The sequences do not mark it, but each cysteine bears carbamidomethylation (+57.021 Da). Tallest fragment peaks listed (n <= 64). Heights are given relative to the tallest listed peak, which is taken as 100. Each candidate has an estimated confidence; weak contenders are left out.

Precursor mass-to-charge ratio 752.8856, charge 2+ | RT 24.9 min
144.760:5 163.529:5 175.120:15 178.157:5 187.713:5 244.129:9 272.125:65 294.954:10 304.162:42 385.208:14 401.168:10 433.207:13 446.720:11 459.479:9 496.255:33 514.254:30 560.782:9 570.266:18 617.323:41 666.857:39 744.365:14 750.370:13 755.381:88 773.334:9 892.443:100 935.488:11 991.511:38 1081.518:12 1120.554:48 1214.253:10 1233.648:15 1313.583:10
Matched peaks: 175.120 (y1), 304.162 (y2), 433.207 (y3), 570.266 (y4), 755.381 (y6), 892.443 (y7), 446.720 (y7 2+), 991.511 (y8), 496.255 (y8 2+), 1120.554 (y9), 560.782 (y9 2+), 1233.648 (y10), 617.323 (y10 2+), 666.857 (y11 2+), 272.125 (b3), 385.208 (b4), 514.254 (b5), 750.370 (b7), 935.488 (b9), 244.129 (a3), 744.365 (parent-NH3 2+)
Proposed peptides:
- GDVIEVHGKHEER (very strong, 99%)
Formula: C63H101N21O22; Calculated mass: 1503.7430 Da; Precursor error: +9.1 ppm; Share of listed intensity explained: 88%; Source protein: Alpha-crystallin B chain (CRYAB, P02511); Species: Homo sapiens; Measured neutral mass: 1503.757 Da; Stretches of unproven order: G1-D2, G8-K9

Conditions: The sample material stems from Homo sapiens. Fragmentation type: HCD.